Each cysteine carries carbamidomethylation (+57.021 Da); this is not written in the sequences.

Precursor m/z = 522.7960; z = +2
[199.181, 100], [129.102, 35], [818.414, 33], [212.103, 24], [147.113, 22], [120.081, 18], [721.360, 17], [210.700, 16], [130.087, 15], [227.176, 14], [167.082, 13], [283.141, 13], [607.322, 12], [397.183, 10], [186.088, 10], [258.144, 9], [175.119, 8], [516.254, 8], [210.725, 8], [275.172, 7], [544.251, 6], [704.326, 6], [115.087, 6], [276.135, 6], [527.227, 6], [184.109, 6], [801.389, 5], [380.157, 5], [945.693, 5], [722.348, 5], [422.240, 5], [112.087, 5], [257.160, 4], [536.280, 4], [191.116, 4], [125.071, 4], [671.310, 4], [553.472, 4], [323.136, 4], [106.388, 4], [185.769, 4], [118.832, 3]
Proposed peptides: {"IIPNANFQK": 0.50, "ILPNANFQK": 0.50}
These differ only by I and L, which have the same mass.
Precursor neutral mass: 1043.577 Da
Annotated peaks under the best match:
[199.181, 100] = a2, [129.102, 35] = y1-H2O, [818.414, 33] = y7, [212.103, 24] = int. PN, [147.113, 22] = y1, [120.081, 18] = imm(F), [721.360, 17] = y6, [210.700, 16] = ?, [130.087, 15] = y1-NH3, [227.176, 14] = b2, [167.082, 13] = ?, [283.141, 13] = int. PNA, [607.322, 12] = y5, [397.183, 10] = int. PNAN, [186.088, 10] = int. NA, [258.144, 9] = y2-NH3, [175.119, 8] = ?, [516.254, 8] = ?, [210.725, 8] = ?, [275.172, 7] = y2, [544.251, 6] = int. PNANF, [704.326, 6] = y6-NH3, [115.087, 6] = ?, [276.135, 6] = int. FQ, [527.227, 6] = ?, [184.109, 6] = int. PN-CO, [801.389, 5] = y7-NH3, [380.157, 5] = ?, [945.693, 5] = ?, [722.348, 5] = ?, [422.240, 5] = y3, [112.087, 5] = ?, [257.160, 4] = y2-H2O, [536.280, 4] = y4, [191.116, 4] = ?, [125.071, 4] = ?, [671.310, 4] = ?, [553.472, 4] = ?, [323.136, 4] = ?, [106.388, 4] = ?, [185.769, 4] = ?, [118.832, 3] = ?

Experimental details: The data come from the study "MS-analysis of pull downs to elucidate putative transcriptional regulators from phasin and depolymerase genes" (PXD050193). Taxon: Cupriavidus necator H16. Sample details: strain: Re2058/pCB113 (derived from H16); material: promoter pull-down eluate from crude protein extract; medium: mineral salts medium with canola oil and urea; treatment: promoter DNA pull-down. Digestion: trypsin. Acquisition was done on Q Exactive HF. Peaks come from MaxQuant's processed lists, in which most multiply charged fragments are given as 1+.